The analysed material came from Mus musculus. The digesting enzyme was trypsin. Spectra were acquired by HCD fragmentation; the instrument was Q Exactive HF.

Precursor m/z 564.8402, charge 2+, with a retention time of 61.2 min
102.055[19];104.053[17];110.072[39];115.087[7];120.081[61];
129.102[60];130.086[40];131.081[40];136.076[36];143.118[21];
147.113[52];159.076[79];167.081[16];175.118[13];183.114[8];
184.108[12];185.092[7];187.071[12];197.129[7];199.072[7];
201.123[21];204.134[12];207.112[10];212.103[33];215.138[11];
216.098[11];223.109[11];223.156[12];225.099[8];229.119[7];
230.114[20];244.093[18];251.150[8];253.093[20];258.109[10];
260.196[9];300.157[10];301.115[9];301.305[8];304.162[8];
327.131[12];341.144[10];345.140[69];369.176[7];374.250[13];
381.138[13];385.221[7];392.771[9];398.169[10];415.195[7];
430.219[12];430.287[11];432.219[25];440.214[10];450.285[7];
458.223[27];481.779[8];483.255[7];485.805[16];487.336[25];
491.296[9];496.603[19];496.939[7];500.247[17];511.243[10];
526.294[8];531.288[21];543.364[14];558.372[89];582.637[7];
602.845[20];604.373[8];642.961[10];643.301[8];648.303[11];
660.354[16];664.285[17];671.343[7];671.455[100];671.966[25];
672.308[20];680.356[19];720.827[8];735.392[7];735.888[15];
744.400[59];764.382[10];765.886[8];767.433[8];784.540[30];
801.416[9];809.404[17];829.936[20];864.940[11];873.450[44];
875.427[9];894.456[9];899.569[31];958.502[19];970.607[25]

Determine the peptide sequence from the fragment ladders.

Given a precursor m/z of 564.8402 and a charge of 2+, the neutral mass equals 1127.666 Da.

Reading from the C-terminal end, the y series starts at water plus a proton (19.018):
y1 147.113: +128.095 = K
y3 374.250: +227.137 = possibly A + R, or L/I + N, or Q + V
y4 487.336: +113.086 = L/I
y5 558.372: +71.036 = A
y6 671.455: +113.083 = L/I
y7 784.540: +113.085 = L/I
y8 899.569: +115.029 = D
y9 970.607: +71.038 = A
Remaining mass between the last y ion and MH+: 158.07 = possibly A + S, or G + T

Start at 1.007 (a proton) and follow the b series from the N-terminus:
b2 159.076: +158.069 = possibly A + S, or G + T
b3 230.114: +71.038 = A
b4 345.140: +115.026 = D
b5 458.223: +113.083 = L/I

These singly charged ions give only part of the sequence: [gap 158.069]ADLLAL[gap 227.137]K. Read L as L or I.

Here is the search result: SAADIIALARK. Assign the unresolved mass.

158.069 = SA (calculated 158.069)
227.137 = AR (calculated 227.138)
The whole peptide comes to 1127.666 Da, against 1127.666 measured.

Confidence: firm, 99%
Explained peaks: 129.102 y(1)-H2O, 130.086 y(1)-NH3, 131.081 a(2), 147.113 y(1), 159.076 b(2), 212.103 b(3)-H2O, 230.114 b(3), 258.109 int AAD, 300.157 int ADI, 327.131 b(4)-H2O, 345.140 b(4), 374.250 y(3), 392.771 y(7)²⁺, 440.214 b(5)-H2O, 450.285 y(8)²⁺, 458.223 b(5), 485.805 y(9)²⁺, 487.336 y(4), 558.372 y(5), 671.455 y(6), 784.540 y(7), 899.569 y(8), 970.607 y(9)